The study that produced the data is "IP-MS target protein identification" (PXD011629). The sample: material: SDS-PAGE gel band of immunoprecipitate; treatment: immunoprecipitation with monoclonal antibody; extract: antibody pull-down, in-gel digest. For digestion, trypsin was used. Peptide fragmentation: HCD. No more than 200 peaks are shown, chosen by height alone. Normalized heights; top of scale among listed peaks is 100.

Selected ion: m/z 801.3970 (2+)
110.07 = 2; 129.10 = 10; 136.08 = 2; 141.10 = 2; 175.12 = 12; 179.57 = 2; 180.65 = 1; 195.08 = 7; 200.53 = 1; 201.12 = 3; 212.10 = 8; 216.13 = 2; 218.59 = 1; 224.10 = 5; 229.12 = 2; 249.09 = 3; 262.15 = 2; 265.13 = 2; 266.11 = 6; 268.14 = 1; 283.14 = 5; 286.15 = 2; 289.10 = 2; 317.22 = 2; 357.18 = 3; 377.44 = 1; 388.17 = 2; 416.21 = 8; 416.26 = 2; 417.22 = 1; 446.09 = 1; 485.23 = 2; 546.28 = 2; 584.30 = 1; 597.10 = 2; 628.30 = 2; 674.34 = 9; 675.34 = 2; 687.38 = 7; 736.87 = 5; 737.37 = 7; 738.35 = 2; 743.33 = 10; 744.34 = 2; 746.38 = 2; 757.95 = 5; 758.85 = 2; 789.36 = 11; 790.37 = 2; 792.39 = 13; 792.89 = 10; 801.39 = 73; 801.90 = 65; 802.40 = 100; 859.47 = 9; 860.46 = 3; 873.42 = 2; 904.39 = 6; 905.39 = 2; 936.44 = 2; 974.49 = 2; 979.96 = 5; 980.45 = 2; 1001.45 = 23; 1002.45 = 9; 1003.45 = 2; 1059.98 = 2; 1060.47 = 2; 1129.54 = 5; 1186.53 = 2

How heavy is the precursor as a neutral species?
Take the m/z, subtract 1.00728, multiply what remains by 2, and you get 1600.779 Da.

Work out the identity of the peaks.
175.12 is y1 +R, 416.26 is y3 +LQ, 746.38 is y7, 859.47 is y8 +L, 974.49 is y9 +D, 736.87 is y13 2+, 286.15 is b2 +ER, 743.33 is b6, 1186.53 is b11, 268.14 is b2-H2O, 792.39 is parent-H2O 2+, 357.18 is int(GGEL), 737.37 is y13 2+ 13C, 744.34 is b6 13C, 792.89 is parent-H2O 2+ 13C

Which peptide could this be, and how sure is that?
ERNVEDLSGGELQR, firm

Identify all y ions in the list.
y1, y3, y7, y8, y9 and y13.

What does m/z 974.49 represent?
The ion observed at m/z 974.49 is y9. It represents the last 9 residues (DLSGGELQR), charge 1+.